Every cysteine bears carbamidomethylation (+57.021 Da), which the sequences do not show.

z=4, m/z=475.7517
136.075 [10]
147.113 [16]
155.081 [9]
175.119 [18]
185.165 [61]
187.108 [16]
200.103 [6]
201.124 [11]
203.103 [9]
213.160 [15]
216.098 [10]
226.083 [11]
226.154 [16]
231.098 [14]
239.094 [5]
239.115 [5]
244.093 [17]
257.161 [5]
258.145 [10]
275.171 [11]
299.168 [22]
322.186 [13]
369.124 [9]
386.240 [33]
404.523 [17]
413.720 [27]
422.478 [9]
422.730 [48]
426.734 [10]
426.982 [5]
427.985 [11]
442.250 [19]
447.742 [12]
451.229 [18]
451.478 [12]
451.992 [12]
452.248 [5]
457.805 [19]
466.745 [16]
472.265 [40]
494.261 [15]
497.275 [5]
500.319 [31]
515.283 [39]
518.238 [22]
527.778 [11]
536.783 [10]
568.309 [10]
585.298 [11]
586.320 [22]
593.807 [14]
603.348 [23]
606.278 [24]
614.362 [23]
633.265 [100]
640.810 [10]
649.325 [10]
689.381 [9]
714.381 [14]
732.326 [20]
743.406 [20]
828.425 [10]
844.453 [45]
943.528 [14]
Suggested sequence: KSAVEAQNEVTENPKQK
Confidence in the match: 99%
Mass error: +4.2 ppm
Share of listed intensity explained: 52%
Cleavages seen: 12 of 16
Protein's organism: Homo sapiens
Neutral mass: 1898.978 Da
Residues the ladder does not order: K1-V4, P14-K15
Marked peaks:
147.11 → y1
275.17 → y2
500.32 → y4
614.36 → y5
743.41 → y6
844.45 → y7
422.73 → y7^2
943.53 → y8
472.27 → y8^2
536.78 → y9^2
593.81 → y10^2
386.24 → b4
515.28 → b5
258.15 → b5^2
586.32 → b6
714.38 → b7
828.43 → b8
585.30 → b16^3
257.16 → y2-H2O
299.17 → y5-NH3^2
413.72 → y7-H2O^2
527.78 → y9-H2O^2
649.33 → y11-NH3^2
497.28 → b5-H2O
568.31 → b6-H2O
200.10 → internal-AQ
201.12 → internal-VT
203.10 → internal-TE-CO
216.10 → internal-NE-CO
226.08 → internal-NE-H2O
226.15 → internal-PK
231.10 → internal-TE
244.09 → internal-NE

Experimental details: Species of origin: Homo sapiens. Sample conditions: strain: HEK293T; material: cells. Proteolysis was carried out with trypsin. Frag. method: HCD.